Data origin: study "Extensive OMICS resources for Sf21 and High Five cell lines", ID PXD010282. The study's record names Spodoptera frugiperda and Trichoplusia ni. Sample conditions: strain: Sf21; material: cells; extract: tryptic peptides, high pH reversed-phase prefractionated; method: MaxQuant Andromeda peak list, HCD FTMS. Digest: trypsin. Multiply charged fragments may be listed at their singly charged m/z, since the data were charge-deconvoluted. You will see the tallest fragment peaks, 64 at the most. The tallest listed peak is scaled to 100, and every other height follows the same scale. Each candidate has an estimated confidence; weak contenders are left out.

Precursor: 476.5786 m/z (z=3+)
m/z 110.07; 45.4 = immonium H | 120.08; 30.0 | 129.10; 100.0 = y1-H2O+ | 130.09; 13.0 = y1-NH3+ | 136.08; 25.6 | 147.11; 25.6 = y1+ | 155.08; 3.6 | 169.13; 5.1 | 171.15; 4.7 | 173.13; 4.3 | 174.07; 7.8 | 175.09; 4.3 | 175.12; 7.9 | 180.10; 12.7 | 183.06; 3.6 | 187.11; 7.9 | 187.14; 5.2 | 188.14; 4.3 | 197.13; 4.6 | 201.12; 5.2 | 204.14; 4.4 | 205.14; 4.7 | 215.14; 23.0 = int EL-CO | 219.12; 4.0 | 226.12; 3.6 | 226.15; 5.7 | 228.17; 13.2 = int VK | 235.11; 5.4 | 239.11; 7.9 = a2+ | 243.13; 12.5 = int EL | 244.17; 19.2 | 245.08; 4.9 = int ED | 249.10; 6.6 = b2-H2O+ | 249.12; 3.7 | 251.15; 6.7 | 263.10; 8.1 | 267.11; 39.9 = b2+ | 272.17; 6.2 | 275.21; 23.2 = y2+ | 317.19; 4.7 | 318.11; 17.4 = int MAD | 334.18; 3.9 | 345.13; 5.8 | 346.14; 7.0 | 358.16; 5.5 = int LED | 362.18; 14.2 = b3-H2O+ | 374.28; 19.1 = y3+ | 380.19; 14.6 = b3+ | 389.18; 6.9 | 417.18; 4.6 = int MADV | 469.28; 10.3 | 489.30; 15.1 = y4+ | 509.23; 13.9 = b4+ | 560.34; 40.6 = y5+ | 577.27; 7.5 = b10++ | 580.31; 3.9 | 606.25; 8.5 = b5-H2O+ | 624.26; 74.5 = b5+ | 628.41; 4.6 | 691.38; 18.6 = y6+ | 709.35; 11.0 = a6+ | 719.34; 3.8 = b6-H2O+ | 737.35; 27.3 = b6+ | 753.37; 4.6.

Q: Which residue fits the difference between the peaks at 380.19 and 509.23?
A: Between the peaks lies a gap of 129.04, matching glutamate (E), for which the residue mass is 129.04.

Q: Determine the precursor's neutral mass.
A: Subtract 1.00728 from the m/z and multiply the result by 3: 1426.714 Da.

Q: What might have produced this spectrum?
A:
* HELEDLMADVKK	99%

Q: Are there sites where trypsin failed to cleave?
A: Count: 1. Location: after K11.

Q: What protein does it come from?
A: Syntaxin-1A isoform X1 (LOC118267189, A0A9R0EJ21, Spodoptera frugiperda), residues 76 to 87; it is shared, with other genes numbering 2.

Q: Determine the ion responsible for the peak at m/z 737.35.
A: The ion b6+ accounts for m/z 737.35: the first 6 residues (HELEDL), charge 1+.

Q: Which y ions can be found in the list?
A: y1, y2, y3, y4, y5 and y6.